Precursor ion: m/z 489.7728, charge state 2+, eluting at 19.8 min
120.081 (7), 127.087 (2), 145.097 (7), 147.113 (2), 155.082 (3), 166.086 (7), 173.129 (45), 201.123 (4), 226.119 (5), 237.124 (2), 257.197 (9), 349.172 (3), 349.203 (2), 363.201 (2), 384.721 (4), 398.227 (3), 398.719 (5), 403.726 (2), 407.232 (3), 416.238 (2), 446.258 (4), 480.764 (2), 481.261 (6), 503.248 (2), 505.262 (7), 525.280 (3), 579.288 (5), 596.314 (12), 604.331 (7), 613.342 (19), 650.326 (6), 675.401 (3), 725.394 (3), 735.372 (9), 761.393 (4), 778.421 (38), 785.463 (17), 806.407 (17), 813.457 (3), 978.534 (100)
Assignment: SIKKGNNAF
Assignment confidence: 0.99
Mods: none
Formula: C43H71N13O13
Monoisotopic mass: 977.5294 Da
Precursor error: +1.7 ppm
Matched intensity: 68%
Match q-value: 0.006
Taxon: Homo sapiens
Precursor neutral mass: 977.531 Da
Order not shown by the fragments: K4-N7
Peak assignments: 166.086 -> y1 | 237.124 -> y2 | 650.326 -> y6 | 778.421 -> y7 | 446.258 -> y8²⁺ | 201.123 -> b2 | 813.457 -> b8 | 407.232 -> b8²⁺ | 761.393 -> y7-NH3 | 725.394 -> b7-NH3 | 363.201 -> b7-NH3²⁺ | 398.227 -> b8-H2O²⁺ | 398.719 -> b8-NH3²⁺ | 173.129 -> a2 | 785.463 -> a8 | 480.764 -> precursor-H2O²⁺ | 481.261 -> precursor-NH3²⁺ | 978.534 -> precursor | 120.081 -> Imm-F

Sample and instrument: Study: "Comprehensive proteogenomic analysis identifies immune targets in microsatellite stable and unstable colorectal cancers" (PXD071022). Origin (species): Homo sapiens. The sample: material: primary tumor tissue (colon); clinical group: colorectal adenocarcinoma; extract: HLA class I peptides (W6/32 immunoprecipitation). The spectra come from peptides that were not subjected to protease digestion. Analysis was carried out on Orbitrap Ascend.